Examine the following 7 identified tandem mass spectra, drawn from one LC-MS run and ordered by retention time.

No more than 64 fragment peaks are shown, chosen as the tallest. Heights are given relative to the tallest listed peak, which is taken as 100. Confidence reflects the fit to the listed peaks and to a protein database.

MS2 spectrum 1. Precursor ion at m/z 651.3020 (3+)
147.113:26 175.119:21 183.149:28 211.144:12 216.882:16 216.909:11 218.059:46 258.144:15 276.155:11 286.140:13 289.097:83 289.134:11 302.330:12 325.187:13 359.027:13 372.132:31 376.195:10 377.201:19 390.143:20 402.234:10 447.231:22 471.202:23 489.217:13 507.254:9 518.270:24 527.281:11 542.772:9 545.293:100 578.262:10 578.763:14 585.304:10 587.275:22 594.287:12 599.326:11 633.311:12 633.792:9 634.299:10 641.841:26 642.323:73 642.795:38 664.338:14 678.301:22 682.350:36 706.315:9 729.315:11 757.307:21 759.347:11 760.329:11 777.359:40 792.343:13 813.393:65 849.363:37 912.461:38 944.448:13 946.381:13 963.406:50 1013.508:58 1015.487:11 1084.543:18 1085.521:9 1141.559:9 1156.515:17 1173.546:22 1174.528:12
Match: C[Carbamidomethyl]KTSTQAPLNGNC[Carbamidomethyl]AANSR picked at isotope +2
Confidence: 0.99
Peak identities:
147.113 26 none
175.119 21 y(1)+
183.149 28 none
211.144 12 none
216.882 16 none
216.909 11 none
218.059 46 none
258.144 15 none
276.155 11 none
286.140 13 none
289.097 83 none
289.134 11 b(2)+
302.330 12 none
325.187 13 internal PLN
359.027 13 none
372.132 31 none
376.195 10 y(3)+
377.201 19 none
390.143 20 none
402.234 10 none
447.231 22 y(4)+
471.202 23 none
489.217 13 none
507.254 9 none
518.270 24 y(5)+
527.281 11 none
542.772 9 none
545.293 100 none
578.262 10 b(5)+
578.763 14 y(11)-NH3++
585.304 10 none
587.275 22 y(11)++
594.287 12 none
599.326 11 none
633.311 12 none
633.792 9 none
634.299 10 none
641.841 26 none
642.323 73 none
642.795 38 none
664.338 14 none
678.301 22 y(6)+
682.350 36 none
706.315 9 b(6)+
729.315 11 none
757.307 21 none
759.347 11 b(7)-H2O+
760.329 11 b(7)-NH3+
777.359 40 b(7)+
792.343 13 y(7)+
813.393 65 none
849.363 37 y(8)+
912.461 38 none
944.448 13 none
946.381 13 y(9)-NH3+
963.406 50 y(9)+
1013.508 58 none
1015.487 11 none
1084.543 18 none
1085.521 9 none
1141.559 9 none
1156.515 17 y(11)-NH3+
1173.546 22 y(11)+
1174.528 12 none

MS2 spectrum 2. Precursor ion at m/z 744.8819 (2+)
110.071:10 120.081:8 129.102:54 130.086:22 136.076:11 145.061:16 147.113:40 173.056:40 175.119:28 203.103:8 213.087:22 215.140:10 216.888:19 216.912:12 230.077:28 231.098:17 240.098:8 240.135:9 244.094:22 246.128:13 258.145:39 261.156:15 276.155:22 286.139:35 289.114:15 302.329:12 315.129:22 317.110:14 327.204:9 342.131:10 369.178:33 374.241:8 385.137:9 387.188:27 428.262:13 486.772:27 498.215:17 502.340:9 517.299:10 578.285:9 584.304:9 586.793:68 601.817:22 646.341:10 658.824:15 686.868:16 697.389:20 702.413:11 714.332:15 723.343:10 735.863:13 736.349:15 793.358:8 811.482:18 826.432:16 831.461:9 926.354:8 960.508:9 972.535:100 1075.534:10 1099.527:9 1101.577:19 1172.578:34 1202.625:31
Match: DGITEPTKEQIEK picked at isotope +1
Confidence: 0.99
Peak identities:
110.071 10 none
120.081 8 none
129.102 54 y(1)-H2O+
130.086 22 y(1)-NH3+
136.076 11 none
145.061 16 a(2)+
147.113 40 y(1)+
173.056 40 b(2)+
175.119 28 none
203.103 8 internal TE-CO
213.087 22 internal TE-H2O
215.140 10 internal IT
216.888 19 none
216.912 12 none
230.077 28 none
231.098 17 internal TE
240.098 8 none
240.135 9 none
244.094 22 none
246.128 13 none
258.145 39 a(3)+
261.156 15 none
276.155 22 y(2)+
286.139 35 b(3)+
289.114 15 none
302.329 12 none
315.129 22 none
317.110 14 none
327.204 9 internal PTK
342.131 10 none
369.178 33 b(4)-H2O+
374.241 8 none
385.137 9 none
387.188 27 b(4)+
428.262 13 none
486.772 27 y(8)++
498.215 17 b(5)-H2O+
502.340 9 none
517.299 10 y(4)+
578.285 9 none
584.304 9 internal PTKEQ
586.793 68 none
601.817 22 y(10)++
646.341 10 y(5)+
658.824 15 none
686.868 16 y(12)++
697.389 20 internal PTKEQI
702.413 11 none
714.332 15 b(7)+
723.343 10 none
735.863 13 p-NH3++
736.349 15 none
793.358 8 none
811.482 18 none
826.432 16 none
831.461 9 none
926.354 8 none
960.508 9 none
972.535 100 y(8)+
1075.534 10 none
1099.527 9 b(10)+
1101.577 19 y(9)+
1172.578 34 none
1202.625 31 y(10)+

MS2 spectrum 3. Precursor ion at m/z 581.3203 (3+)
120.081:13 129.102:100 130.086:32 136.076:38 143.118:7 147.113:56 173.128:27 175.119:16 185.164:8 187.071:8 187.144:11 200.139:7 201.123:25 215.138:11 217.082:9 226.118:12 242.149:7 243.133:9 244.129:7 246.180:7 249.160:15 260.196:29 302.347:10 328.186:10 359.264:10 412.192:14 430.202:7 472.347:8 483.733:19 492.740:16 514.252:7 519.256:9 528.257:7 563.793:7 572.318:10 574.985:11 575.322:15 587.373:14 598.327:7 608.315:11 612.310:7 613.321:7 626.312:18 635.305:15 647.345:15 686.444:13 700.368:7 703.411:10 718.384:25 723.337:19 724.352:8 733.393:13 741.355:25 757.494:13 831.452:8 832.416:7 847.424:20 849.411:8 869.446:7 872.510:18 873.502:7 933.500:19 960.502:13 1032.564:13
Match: EGSRPVDKDAVDIVIK picked at isotope +1
Confidence: 0.99
Peak identities:
120.081 13 none
129.102 100 y(1)-H2O+
130.086 32 y(1)-NH3+
136.076 38 none
143.118 7 none
147.113 56 y(1)+
173.128 27 none
175.119 16 none
185.164 8 none
187.071 8 b(2)+
187.144 11 none
200.139 7 none
201.123 25 none
215.138 11 none
217.082 9 none
226.118 12 none
242.149 7 none
243.133 9 none
244.129 7 internal DK
246.180 7 none
249.160 15 none
260.196 29 y(2)+
302.347 10 none
328.186 10 internal VDI
359.264 10 y(3)+
412.192 14 b(4)-H2O+
430.202 7 b(4)+
472.347 8 y(4)+
483.733 19 b(9)-H2O++
492.740 16 b(9)++
514.252 7 none
519.256 9 b(10)-H2O++
528.257 7 b(10)++
563.793 7 none
572.318 10 none
574.985 11 p-H2O+++
575.322 15 p-H2O+++ M+1
587.373 14 y(5)+
598.327 7 none
608.315 11 b(6)-H2O+
612.310 7 none
613.321 7 none
626.312 18 internal PVDKDA
635.305 15 b(12)++
647.345 15 none
686.444 13 y(6)+
700.368 7 none
703.411 10 none
718.384 25 none
723.337 19 b(7)-H2O+
724.352 8 none
733.393 13 none
741.355 25 b(7)+
757.494 13 none
831.452 8 none
832.416 7 none
847.424 20 none
849.411 8 none
869.446 7 b(8)+
872.510 18 y(8)+
873.502 7 none
933.500 19 none
960.502 13 none
1032.564 13 none

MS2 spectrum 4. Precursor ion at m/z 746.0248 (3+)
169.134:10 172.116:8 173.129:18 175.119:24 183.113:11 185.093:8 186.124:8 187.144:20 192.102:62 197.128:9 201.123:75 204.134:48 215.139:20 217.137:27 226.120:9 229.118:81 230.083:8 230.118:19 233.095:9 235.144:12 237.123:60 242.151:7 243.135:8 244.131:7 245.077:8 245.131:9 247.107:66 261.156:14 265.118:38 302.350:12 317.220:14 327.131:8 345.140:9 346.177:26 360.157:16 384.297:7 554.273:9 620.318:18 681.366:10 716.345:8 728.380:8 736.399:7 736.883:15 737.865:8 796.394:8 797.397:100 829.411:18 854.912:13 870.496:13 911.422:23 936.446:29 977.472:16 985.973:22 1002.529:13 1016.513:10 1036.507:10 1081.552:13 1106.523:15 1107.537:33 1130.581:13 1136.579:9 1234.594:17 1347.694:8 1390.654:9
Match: YTVYDPNAERNETYTTIGK picked at isotope +1
Confidence: 0.90
Species: Giardia duodenalis
Peak identities:
169.134 10 none
172.116 8 none
173.129 18 none
175.119 24 none
183.113 11 none
185.093 8 none
186.124 8 y(2)-H2O+
187.144 20 internal TI-CO
192.102 62 none
197.128 9 internal TI-H2O
201.123 75 y(4)-NH3++
204.134 48 y(2)+
215.139 20 internal TI
217.137 27 none
226.120 9 none
229.118 81 none
230.083 8 none
230.118 19 none
233.095 9 none
235.144 12 none
237.123 60 a(2)+
242.151 7 none
243.135 8 none
244.131 7 none
245.077 8 none
245.131 9 none
247.107 66 b(2)-H2O+
261.156 14 none
265.118 38 b(2)+
302.350 12 none
317.220 14 y(3)+
327.131 8 internal DPN
345.140 9 internal NET
346.177 26 b(3)-H2O+
360.157 16 none
384.297 7 none
554.273 9 none
620.318 18 none
681.366 10 none
716.345 8 none
728.380 8 none
736.399 7 none
736.883 15 none
737.865 8 none
796.394 8 none
797.397 100 y(14)++
829.411 18 none
854.912 13 y(15)++
870.496 13 none
911.422 23 none
936.446 29 y(16)++
977.472 16 y(17)-NH3++
985.973 22 y(17)++
1002.529 13 none
1016.513 10 none
1036.507 10 y(18)++
1081.552 13 none
1106.523 15 none
1107.537 33 none
1130.581 13 none
1136.579 9 none
1234.594 17 none
1347.694 8 none
1390.654 9 none

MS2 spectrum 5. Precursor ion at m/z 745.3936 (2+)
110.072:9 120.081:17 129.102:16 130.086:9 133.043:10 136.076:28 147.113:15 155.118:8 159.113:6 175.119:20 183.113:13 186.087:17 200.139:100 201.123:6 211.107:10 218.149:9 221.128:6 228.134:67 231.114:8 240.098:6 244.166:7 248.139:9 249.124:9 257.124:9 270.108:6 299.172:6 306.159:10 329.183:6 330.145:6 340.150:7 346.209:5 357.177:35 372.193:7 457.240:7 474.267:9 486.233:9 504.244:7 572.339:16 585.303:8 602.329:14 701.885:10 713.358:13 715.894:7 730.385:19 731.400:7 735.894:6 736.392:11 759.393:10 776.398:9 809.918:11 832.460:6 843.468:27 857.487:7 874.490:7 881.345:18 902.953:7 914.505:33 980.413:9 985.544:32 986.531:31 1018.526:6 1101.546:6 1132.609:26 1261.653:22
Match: NIEFAALQQQQAK picked at isotope +1
Confidence: 0.99
Species: Giardia duodenalis
Peak identities:
110.072 9 none
120.081 17 immonium F
129.102 16 y(1)-H2O+
130.086 9 y(1)-NH3+
133.043 10 none
136.076 28 none
147.113 15 y(1)+
155.118 8 none
159.113 6 none
175.119 20 none
183.113 13 none
186.087 17 none
200.139 100 a(2)+
201.123 6 y(2)-NH3+
211.107 10 b(2)-NH3+
218.149 9 y(2)+
221.128 6 none
228.134 67 b(2)+
231.114 8 none
240.098 6 none
244.166 7 none
248.139 9 none
249.124 9 none
257.124 9 internal QQ
270.108 6 none
299.172 6 none
306.159 10 none
329.183 6 a(3)+
330.145 6 none
340.150 7 b(3)-NH3+
346.209 5 y(3)+
357.177 35 b(3)+
372.193 7 none
457.240 7 y(4)-NH3+
474.267 9 y(4)+
486.233 9 b(4)-H2O+
504.244 7 b(4)+
572.339 16 none
585.303 8 y(5)-NH3+
602.329 14 y(5)+
701.885 10 none
713.358 13 y(6)-NH3+
715.894 7 none
730.385 19 y(6)+
731.400 7 none
735.894 6 p-H2O++
736.392 11 p-H2O++ M+1
759.393 10 none
776.398 9 none
809.918 11 none
832.460 6 none
843.468 27 y(7)+
857.487 7 none
874.490 7 none
881.345 18 none
902.953 7 none
914.505 33 y(8)+
980.413 9 none
985.544 32 y(9)+
986.531 31 none
1018.526 6 none
1101.546 6 none
1132.609 26 y(10)+
1261.653 22 y(11)+

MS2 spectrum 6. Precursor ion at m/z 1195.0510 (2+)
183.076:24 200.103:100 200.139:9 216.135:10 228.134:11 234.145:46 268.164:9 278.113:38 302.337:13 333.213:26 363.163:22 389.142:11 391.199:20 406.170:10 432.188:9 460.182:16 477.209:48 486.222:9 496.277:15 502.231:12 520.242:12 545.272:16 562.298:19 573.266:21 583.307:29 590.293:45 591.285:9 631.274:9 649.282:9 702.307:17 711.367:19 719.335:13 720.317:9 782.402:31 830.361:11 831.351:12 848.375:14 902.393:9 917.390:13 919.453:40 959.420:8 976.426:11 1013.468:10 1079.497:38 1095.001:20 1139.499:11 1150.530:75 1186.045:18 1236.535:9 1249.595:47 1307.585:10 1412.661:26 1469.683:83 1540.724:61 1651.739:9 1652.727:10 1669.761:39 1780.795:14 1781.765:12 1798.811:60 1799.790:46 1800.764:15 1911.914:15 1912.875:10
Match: AQYNIEEAGYVAC[Carbamidomethyl]HAQSYVSK picked at isotope +1
Confidence: 0.99
Species: Giardia duodenalis
Peak identities:
183.076 24 b(2)-NH3+
200.103 100 b(2)+
200.139 9 internal NI-CO
216.135 10 y(2)-H2O+
228.134 11 internal NI
234.145 46 y(2)+
268.164 9 none
278.113 38 internal YN
302.337 13 none
333.213 26 y(3)+
363.163 22 b(3)+
389.142 11 none
391.199 20 internal YNI
406.170 10 internal QYN
432.188 9 none
460.182 16 b(4)-NH3+
477.209 48 b(4)+
486.222 9 internal NIEE
496.277 15 y(4)+
502.231 12 none
520.242 12 internal YNIE
545.272 16 none
562.298 19 a(5)+
573.266 21 b(5)-NH3+
583.307 29 y(5)+
590.293 45 b(5)+
591.285 9 none
631.274 9 none
649.282 9 none
702.307 17 b(6)-NH3+
711.367 19 y(6)+
719.335 13 b(6)+
720.317 9 none
782.402 31 y(7)+
830.361 11 b(7)-H2O+
831.351 12 b(7)-NH3+
848.375 14 b(7)+
902.393 9 b(8)-NH3+
917.390 13 none
919.453 40 none
959.420 8 none
976.426 11 none
1013.468 10 y(18)++
1079.497 38 y(9)+
1095.001 20 y(19)++
1139.499 11 b(10)+
1150.530 75 y(10)+
1186.045 18 p-NH3++
1236.535 9 none
1249.595 47 y(11)+
1307.585 10 none
1412.661 26 y(12)+
1469.683 83 y(13)+
1540.724 61 y(14)+
1651.739 9 y(15)-H2O+
1652.727 10 y(15)-NH3+
1669.761 39 y(15)+
1780.795 14 y(16)-H2O+
1781.765 12 y(16)-NH3+
1798.811 60 y(16)+
1799.790 46 none
1800.764 15 none
1911.914 15 none
1912.875 10 none

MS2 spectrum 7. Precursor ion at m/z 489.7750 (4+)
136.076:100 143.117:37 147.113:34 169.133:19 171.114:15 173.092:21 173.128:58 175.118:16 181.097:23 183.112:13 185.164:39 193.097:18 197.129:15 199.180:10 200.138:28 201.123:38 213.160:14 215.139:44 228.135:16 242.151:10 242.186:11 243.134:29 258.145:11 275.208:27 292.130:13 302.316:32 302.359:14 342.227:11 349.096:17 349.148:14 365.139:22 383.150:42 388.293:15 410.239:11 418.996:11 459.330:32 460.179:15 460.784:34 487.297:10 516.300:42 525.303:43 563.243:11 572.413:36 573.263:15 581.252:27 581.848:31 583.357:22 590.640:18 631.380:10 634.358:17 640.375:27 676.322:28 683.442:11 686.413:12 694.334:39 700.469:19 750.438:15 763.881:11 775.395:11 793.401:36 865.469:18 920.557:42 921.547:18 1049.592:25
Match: NMHPTIVIEGYQLALKK picked at isotope +1
Confidence: 0.99
Peak identities:
136.076 100 immonium Y
143.117 37 none
147.113 34 y(1)+
169.133 19 none
171.114 15 none
173.092 21 none
173.128 58 none
175.118 16 none
181.097 23 none
183.112 13 none
185.164 39 internal IV-CO
193.097 18 none
197.129 15 internal TI-H2O
199.180 10 none
200.138 28 none
201.123 38 none
213.160 14 internal IV
215.139 44 internal TI
228.135 16 none
242.151 10 internal QL
242.186 11 internal LK
243.134 29 internal IE
258.145 11 none
275.208 27 y(2)+
292.130 13 internal YQ
302.316 32 none
302.359 14 none
342.227 11 y(6)-NH3++
349.096 17 none
349.148 14 internal GYQ
365.139 22 b(3)-H2O+
383.150 42 b(3)+
388.293 15 y(3)+
410.239 11 none
418.996 11 none
459.330 32 y(4)+
460.179 15 none
460.784 34 y(8)++
487.297 10 none
516.300 42 y(9)-H2O++
525.303 43 y(9)++
563.243 11 b(5)-H2O+
572.413 36 y(5)+
573.263 15 none
581.252 27 b(5)+
581.848 31 y(10)++
583.357 22 none
590.640 18 none
631.380 10 y(11)++
634.358 17 none
640.375 27 none
676.322 28 b(6)-H2O+
683.442 11 y(6)-NH3+
686.413 12 none
694.334 39 b(6)+
700.469 19 y(6)+
750.438 15 none
763.881 11 none
775.395 11 b(7)-H2O+
793.401 36 b(7)+
865.469 18 none
920.557 42 y(8)+
921.547 18 none
1049.592 25 y(9)+

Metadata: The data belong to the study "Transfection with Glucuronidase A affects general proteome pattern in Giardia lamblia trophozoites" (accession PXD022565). Organism(s): Giardia duodenalis assemblage B. The sample was digested using trypsin. Instrument = Q Exactive HF; fragmentation = HCD.